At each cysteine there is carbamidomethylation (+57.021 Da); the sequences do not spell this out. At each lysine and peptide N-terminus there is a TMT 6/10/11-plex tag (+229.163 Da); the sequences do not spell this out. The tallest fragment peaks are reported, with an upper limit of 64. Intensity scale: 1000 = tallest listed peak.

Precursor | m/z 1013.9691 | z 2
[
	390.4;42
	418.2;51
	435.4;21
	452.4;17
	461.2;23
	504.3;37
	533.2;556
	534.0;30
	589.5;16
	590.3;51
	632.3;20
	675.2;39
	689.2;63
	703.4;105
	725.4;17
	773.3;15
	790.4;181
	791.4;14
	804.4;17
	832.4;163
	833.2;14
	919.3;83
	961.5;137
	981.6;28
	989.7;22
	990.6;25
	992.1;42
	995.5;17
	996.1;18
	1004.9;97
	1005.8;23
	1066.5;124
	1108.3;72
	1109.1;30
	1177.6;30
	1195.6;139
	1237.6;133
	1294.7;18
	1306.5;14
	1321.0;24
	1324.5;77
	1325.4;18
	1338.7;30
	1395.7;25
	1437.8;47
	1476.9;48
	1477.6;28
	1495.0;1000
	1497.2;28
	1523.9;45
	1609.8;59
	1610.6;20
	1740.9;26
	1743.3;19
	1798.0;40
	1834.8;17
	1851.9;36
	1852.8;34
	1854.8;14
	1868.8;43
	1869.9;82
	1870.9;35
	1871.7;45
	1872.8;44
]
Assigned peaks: y5 504.3, y6 632.3, y7 689.2, y8 790.4, y9 919.3, y10 1066.5, y10++ 534.0, y11 1195.6, y12 1324.5, y13 1437.8, y14 1495.0, y16 1740.9, b2 418.2, b3 533.2, b4 590.3, b5 703.4, b6 832.4, b7 961.5, b9 1237.6, b10 1338.7, b11 1395.7, b12 1523.9, y11-H2O 1177.6, y14-H2O 1476.9, y14-NH3 1477.6, b16-H2O 1834.8, parent-H2O++ 1004.9, y8 isotope 791.4, b6 isotope 833.2, y12 isotope 1325.4
What it could be:
  GMDGIEEFETGQGGSQR | very high
Modified residues: only the fixed ones
Formula: C80[13C]4H132N23[15N]O32S
Precursor error: -1.4 ppm
Bonds covered: 12 of 16
Species: Mus musculus
Neutral mass: 2025.924 Da
Order not fixed by the main ion series: G13-R17

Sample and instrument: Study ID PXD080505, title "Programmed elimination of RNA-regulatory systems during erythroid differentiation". Species listed for the study: Homo sapiens and Mus musculus. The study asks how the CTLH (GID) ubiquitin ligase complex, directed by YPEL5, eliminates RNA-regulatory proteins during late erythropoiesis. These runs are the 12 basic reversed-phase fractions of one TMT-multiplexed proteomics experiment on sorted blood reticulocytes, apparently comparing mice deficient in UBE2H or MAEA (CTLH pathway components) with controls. Experimental condition: material: sorted blood reticulocytes; method: TMT multiplexed, SPS-MS3 with FAIMS; fraction: BPRP fraction 05. Digestion enzyme: trypsin. The fragments were produced by CID. Fragment masses are of low resolution, good to about 0.5 m/z.